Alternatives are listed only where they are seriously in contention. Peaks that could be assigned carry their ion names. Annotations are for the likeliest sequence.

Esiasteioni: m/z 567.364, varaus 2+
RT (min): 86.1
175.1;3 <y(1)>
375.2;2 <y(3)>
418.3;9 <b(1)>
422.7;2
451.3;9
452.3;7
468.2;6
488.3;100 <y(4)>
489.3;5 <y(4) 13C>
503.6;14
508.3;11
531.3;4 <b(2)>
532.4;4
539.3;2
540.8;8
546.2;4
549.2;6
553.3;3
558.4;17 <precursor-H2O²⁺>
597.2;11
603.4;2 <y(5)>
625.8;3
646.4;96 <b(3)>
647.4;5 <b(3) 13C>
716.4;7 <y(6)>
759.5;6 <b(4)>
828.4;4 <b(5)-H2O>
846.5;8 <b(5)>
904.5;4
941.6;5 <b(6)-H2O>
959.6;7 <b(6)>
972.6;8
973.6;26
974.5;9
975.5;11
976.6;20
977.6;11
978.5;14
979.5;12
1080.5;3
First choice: [TMTpro]-LLDLSLR, confident, 98%
Mods: a TMTpro tag on the N-terminus
Formula: C45[13C]7H93N11[15N]2O14
Share of listed intensity explained: 57%
Bonds covered: 6 of 6
From protein: Bacterial transcriptional activator domain-containing protein (KY5_4695, A0A291QE28)
Taxon: Streptomyces formicae
Residues whose order the peaks leave open: none

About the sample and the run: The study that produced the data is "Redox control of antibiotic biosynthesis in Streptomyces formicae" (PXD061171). Species of origin: Streptomyces formicae. Recorded for this sample: material: whole-cell biomass; medium: SFM agar; time: 5 days growth. For digestion, trypsin was used. Instrument used: Orbitrap Eclipse. Fragmentation used: CID. Expect fragment mass errors of up to 0.5 m/z.